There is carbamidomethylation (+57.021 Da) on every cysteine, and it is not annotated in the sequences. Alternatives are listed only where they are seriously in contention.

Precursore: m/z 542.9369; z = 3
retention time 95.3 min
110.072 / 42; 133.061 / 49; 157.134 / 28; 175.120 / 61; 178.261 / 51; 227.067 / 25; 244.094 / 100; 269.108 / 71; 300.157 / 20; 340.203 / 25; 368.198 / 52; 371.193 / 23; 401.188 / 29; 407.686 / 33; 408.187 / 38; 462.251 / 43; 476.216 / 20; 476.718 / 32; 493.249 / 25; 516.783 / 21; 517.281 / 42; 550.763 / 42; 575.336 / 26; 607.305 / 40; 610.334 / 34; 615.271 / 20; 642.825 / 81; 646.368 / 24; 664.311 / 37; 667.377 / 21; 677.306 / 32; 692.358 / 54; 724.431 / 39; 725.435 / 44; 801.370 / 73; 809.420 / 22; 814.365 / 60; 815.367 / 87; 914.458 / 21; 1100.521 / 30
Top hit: DQVAIDALHETQMR
Confidence in the match: 0.99
Runners-up: none found
Elemental formula: C67H111N21O24S | Theoretical neutral mass: 1625.7832 Da | Precursor error: +3.5 ppm | Intensity explained: 43% | Cleavages seen: 9 of 13 | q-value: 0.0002 | Protein match: histidine kinase (RHE_CH02539, Q2K772) | Protein's organism: Rhizobium etli | Measured neutral mass: 1625.789 Da | Residues the ladder does not order: D1-Q2, E10-M13
Assignments:
| m/z | ion |
|---|---|
| 175.12 | y1 +R |
| 664.31 | y5 |
| 801.37 | y6 +H |
| 401.19 | y6^2+ |
| 914.46 | y7 +L |
| 493.25 | y8^2+ +A |
| 1100.52 | y9 +D |
| 550.76 | y9^2+ |
| 607.31 | y10^2+ +I |
| 642.83 | y11^2+ +A |
| 692.36 | y12^2+ +V |
| 244.09 | b2 +DQ |
| 227.07 | b2-17 |
| 300.16 | internal AID |
| 371.19 | internal AIDA |
| 110.07 | H immonium |

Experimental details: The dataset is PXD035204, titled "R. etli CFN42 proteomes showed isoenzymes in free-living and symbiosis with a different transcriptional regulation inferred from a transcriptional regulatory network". Source species: Rhizobium etli CFN 42. Sample details: strain: CFN42; material: bacteroids from root nodules; setting: symbiosis with Phaseolus vulgaris; time: 18 days post-inoculation. Protease used: trypsin. Mass spectrometer LTQ, fragmentation HCD.